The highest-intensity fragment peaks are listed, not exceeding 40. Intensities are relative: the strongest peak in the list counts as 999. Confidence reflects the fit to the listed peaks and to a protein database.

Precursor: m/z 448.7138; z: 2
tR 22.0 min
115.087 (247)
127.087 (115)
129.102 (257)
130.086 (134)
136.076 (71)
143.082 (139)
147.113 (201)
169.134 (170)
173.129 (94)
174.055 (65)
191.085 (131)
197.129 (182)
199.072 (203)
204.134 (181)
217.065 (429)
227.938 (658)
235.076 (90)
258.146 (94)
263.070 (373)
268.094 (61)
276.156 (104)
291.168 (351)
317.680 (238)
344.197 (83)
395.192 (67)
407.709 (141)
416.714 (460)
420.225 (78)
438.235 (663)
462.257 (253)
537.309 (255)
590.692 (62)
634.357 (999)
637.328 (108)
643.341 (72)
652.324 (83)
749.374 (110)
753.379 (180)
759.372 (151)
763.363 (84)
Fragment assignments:
- 147.113: y1
- 204.134: y2
- 291.168: y3
- 438.235: y4
- 537.309: y5
- 634.357: y6
- 317.680: y6²⁺
- 749.374: y7
- 263.070: b2
- 129.102: y1-H2O
- 130.086: y1-NH3
- 420.225: y4-H2O
- 199.072: b2-CH4SO
- 395.192: b4-CH4SO
- 235.076: a2
- 416.714: p-CH4SO²⁺
- 169.134: internal PV-CO
- 197.129: internal PV
- 344.197: internal PVF
First choice: M[Oxidation]DPVFSGK [99%]
Mods: oxidation on M1
Molecular formula: C39H61N9O13S
Calculated monoisotopic mass: 895.4110 Da
Precursor error: +2.3 ppm
Share of listed intensity explained: 60%
Cleavages seen: 7 of 7
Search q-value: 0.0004
Observed mass: 895.413 Da
Order not shown by the fragments: none

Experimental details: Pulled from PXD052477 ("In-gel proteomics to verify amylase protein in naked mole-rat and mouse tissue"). Species listed for the study: Mus musculus and Heterocephalus glaber. Conditions of this sample: extract: in-gel tryptic digest. Cleavage enzyme: trypsin. Instrument: Orbitrap Exploris 480, HCD.